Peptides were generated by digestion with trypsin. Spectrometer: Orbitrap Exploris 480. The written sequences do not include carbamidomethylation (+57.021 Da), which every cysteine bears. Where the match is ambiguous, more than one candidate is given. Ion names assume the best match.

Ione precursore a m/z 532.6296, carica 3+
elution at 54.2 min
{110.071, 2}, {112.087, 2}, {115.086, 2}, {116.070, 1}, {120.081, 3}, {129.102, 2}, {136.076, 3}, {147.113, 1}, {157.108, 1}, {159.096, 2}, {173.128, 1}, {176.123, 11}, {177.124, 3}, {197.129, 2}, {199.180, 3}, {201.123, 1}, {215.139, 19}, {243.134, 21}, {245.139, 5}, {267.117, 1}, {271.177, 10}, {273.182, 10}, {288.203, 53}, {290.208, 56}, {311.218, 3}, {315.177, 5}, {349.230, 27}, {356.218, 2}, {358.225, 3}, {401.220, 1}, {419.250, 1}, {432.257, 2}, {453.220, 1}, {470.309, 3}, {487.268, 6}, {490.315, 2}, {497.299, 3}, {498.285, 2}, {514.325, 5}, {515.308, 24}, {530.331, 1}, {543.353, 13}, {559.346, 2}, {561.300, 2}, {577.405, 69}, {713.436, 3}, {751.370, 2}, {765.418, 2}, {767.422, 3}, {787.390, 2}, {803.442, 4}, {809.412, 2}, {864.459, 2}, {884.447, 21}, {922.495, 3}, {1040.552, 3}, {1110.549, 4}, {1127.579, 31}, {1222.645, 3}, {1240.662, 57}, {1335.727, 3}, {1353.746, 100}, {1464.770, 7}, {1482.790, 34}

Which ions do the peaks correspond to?
| m/z | ion |
|---|---|
| 432.257 | y4 |
| 561.300 | y5 +E |
| 787.390 | y7 +PE |
| 884.447 | y8 +P |
| 1040.552 | y9 +R |
| 1127.579 | y10 +S |
| 1240.662 | y11 +I |
| 1353.746 | y12 +I |
| 1482.790 | y13 +E |
| 243.134 | b2 +LE |
| 356.218 | b3 +I |
| 157.108 | y1-H2O |
| 1110.549 | y10-NH3 |
| 1222.645 | y11-H2O |
| 1335.727 | y12-H2O |
| 1464.770 | y13-H2O |
| 215.139 | a2 |
| 173.128 | IS-CO internal |
| 201.123 | IS internal |
| 470.309 | IISR internal |
| 112.087 | R-NH3 immonium |

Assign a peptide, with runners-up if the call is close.
LEIISRPPEEISGR
Confidence: near certain, 99%

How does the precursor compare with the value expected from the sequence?
The calculated value is m/z 532.6299, and the resulting error is -0.6 ppm.

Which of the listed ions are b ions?
b2 and b3.

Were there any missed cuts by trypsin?
Zero.